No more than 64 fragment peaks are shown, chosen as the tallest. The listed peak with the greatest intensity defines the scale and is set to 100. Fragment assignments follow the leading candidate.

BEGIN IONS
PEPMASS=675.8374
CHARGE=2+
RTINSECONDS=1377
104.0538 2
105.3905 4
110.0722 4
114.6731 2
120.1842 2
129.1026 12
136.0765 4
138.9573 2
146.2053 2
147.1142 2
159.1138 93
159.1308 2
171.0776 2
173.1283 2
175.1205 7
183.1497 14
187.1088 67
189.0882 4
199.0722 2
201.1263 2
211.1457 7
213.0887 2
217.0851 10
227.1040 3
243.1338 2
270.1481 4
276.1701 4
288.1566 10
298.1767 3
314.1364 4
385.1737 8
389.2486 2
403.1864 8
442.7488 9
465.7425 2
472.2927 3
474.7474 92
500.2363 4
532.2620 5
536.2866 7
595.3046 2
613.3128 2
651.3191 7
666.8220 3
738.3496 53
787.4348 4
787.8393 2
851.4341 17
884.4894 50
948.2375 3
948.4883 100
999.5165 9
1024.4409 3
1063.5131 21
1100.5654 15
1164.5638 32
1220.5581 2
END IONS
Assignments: 175.1205: y1; 276.1701: y2; 389.2486: y3; 536.2866: y4; 651.3191: y5; 738.3496: y6; 851.4341: y7; 948.4883: y8; 474.7474: y8(2+); 1063.5131: y9; 532.2620: y9(2+); 1164.5638: y10; 187.1088: b2; 288.1566: b3; 403.1864: b4; 500.2363: b5; 472.2927: y4-CH4SO; 787.4348: y7-CH4SO; 884.4894: y8-CH4SO; 442.7488: y8-CH4SO(2+); 465.7425: y8-H2O(2+); 999.5165: y9-CH4SO; 1100.5654: y10-CH4SO; 270.1481: b3-H2O; 385.1737: b4-H2O; 595.3046: b6-H2O; 159.1138: a2; 666.8220: prec-H2O(2+); 173.1283: internal VT-CO; 183.1497: internal PI-CO; 189.0882: internal TD-CO; 199.0722: internal TD-H2O; 201.1263: internal VT; 211.1457: internal PI; 213.0887: internal DP; 217.0851: internal TD; 298.1767: internal PIS; 314.1364: internal TDP; 104.0538: immonium M
Best hit: SVTDPISDM[+15.9949]LTR
How sure: firm, 99%
Modified residues: oxidation on M9
Calculated mass: 1349.6497 Da
Precursor error: +7.8 ppm
Intensity explained: 93%
Backbone bonds with an ion: 10 of 11
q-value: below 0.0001
Source protein: Small ribosomal subunit protein uS8 (rpsH, A0A4P6I3H3)
Observed mass: 1349.660 Da
Residues the ladder does not order: S1-V2

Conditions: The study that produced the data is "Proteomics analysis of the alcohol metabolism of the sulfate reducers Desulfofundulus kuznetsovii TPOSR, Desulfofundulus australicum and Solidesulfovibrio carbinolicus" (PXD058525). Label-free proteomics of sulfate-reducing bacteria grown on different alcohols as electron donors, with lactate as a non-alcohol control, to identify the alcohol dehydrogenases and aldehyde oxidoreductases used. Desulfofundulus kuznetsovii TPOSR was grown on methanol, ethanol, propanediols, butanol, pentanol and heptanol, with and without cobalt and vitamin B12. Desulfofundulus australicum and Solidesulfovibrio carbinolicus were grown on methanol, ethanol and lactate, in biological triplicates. Recorded for this sample: material: cells; genotype: wild type; treatment: electron donor: ethanol; dose: 20 mM; medium: sulfate basal medium with cobalt and vitamin B12; time: mid-exponential phase. The proteins underwent trypsin digestion. The instrument was Orbitrap Exploris 480, and the fragmentation method was HCD.